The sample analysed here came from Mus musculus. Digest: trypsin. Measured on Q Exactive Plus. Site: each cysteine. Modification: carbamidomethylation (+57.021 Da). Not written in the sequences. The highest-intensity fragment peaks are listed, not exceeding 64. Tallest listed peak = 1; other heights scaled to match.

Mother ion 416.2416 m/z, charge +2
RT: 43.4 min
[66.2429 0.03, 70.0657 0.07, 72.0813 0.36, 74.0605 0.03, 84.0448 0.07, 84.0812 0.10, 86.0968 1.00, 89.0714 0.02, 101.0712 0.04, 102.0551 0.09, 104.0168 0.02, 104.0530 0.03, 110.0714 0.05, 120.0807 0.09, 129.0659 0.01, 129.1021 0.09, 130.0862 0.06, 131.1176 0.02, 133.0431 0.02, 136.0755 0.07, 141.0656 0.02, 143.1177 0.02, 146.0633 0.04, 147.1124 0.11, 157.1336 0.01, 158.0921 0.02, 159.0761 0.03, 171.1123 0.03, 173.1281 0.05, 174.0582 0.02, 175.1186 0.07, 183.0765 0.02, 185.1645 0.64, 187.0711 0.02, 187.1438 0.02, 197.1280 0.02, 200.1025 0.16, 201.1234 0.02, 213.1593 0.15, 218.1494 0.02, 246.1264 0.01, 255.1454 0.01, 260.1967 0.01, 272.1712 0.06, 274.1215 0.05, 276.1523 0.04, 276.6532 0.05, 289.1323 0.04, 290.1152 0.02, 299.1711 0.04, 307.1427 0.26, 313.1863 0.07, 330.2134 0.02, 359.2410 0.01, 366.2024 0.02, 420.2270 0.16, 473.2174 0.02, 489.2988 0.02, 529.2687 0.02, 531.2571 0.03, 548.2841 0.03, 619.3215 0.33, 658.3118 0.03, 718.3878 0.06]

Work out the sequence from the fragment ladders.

The precursor at m/z 416.2416 with charge 2+ has a neutral mass of 830.469 Da.

y series, C-terminal residue first, counted from water plus a proton (19.018):
y1 147.1124: +128.0946 = K
y2 307.1427: +160.0303 = C(+57.02)
y3 420.2270: +113.0843 = L/I
y4 548.2841: +128.0571 = Q
y5 619.3215: +71.0374 = A
y6 718.3878: +99.0663 = V
Remainder from the last y ion to MH+: 113.09 = L/I

LVAQICK matches; calculated mass 830.468 Da. The mass differences alone cannot distinguish L from I.

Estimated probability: 99%
Peak labels:
ion	m/z
imm. V	72.0813
imm. Q-NH3	84.0448
imm. K-NH3	84.0812
imm. L/I	86.0968
imm. Q	101.0712
y1-H2O	129.1021
y1-NH3	130.0862
imm. C(cam)	133.0431
internal VA-CO	143.1177
y1	147.1124
internal VA	171.1123
a2	185.1645
internal AQ	200.1025
b2	213.1593
internal IC-CO	246.1264
internal IC	274.1215
y2-H2O	289.1323
y2-NH3	290.1152
internal VAQ	299.1711
y2	307.1427
internal AQI	313.1863
y3	420.2270
internal AQIC	473.2174
y4-NH3	531.2571
y4	548.2841
y5	619.3215
y6	718.3878